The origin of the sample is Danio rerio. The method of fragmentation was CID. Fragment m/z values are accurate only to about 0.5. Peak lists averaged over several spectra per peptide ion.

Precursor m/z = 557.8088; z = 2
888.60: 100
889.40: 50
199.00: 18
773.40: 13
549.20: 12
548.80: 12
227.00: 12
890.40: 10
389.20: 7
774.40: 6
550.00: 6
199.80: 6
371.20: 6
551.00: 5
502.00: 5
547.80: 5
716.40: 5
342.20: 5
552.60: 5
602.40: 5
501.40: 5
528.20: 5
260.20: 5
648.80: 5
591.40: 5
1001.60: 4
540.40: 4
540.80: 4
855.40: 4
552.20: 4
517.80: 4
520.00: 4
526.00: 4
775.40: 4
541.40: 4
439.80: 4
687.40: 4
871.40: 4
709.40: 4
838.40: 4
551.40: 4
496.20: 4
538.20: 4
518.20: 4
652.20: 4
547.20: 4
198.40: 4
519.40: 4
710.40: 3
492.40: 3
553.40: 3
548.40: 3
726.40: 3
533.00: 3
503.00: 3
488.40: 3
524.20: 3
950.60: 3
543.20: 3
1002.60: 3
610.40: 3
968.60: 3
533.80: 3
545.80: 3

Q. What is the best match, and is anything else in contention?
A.
1) ILDGNNVELK (prob. 99%)

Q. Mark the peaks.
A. 199.00 (a2); 227.00 (b2); 260.20 (y2); 342.20 (b3); 389.20 (y3); 488.40 (y4); 496.20 (b5-NH3); 548.80 (precursor-H2O++); 602.40 (y5); 709.40 (b7-NH3); 716.40 (y6); 726.40 (b7); 773.40 (y7); 774.40 (y7 isotope); 838.40 (b8-NH3); 855.40 (b8); 871.40 (y8-NH3); 888.60 (y8); 889.40 (y8 isotope); 968.60 (b9); 1001.60 (y9); 1002.60 (y9 isotope)

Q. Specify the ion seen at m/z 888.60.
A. The signal at m/z 888.60 is annotated y8: the last 8 residues (DGNNVELK), charge 1+.

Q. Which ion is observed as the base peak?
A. m/z 888.60 is labelled y8, which refers to the last 8 residues (DGNNVELK), charge 1+.

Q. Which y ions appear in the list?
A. y2, y3, y4, y5, y6, y7, y8 and y9.